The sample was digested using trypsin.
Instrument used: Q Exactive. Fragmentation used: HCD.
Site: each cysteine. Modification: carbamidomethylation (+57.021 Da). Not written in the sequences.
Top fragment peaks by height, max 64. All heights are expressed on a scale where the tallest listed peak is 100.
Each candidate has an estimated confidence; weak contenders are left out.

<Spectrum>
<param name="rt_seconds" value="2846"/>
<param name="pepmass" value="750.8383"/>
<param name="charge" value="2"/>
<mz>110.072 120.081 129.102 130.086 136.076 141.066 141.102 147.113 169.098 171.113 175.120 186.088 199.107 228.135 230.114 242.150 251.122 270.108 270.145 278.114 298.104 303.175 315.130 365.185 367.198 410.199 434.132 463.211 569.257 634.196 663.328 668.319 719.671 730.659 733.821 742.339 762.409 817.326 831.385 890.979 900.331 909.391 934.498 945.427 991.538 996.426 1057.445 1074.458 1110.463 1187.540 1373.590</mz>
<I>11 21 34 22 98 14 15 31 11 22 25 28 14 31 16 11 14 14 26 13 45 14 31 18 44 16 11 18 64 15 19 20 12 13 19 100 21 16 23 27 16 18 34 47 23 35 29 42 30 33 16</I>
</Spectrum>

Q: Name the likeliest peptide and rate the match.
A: GGLYNSMDSLDSNK
Confidence: 0.99
Lower-ranked matches: -

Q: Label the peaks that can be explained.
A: 136.076 (imm. Y); 996.426 (y_9); 129.102 (y_1-18); 147.113 (y_1); 228.135 (b_3); 1110.463 (y_10); 130.086 (y_1-17); 663.328 (y_6); 909.391 (y_8); 463.211 (y_4)

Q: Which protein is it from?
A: Disks large-associated protein 2 (Dlgap2, Q8BJ42), residues 662 to 675.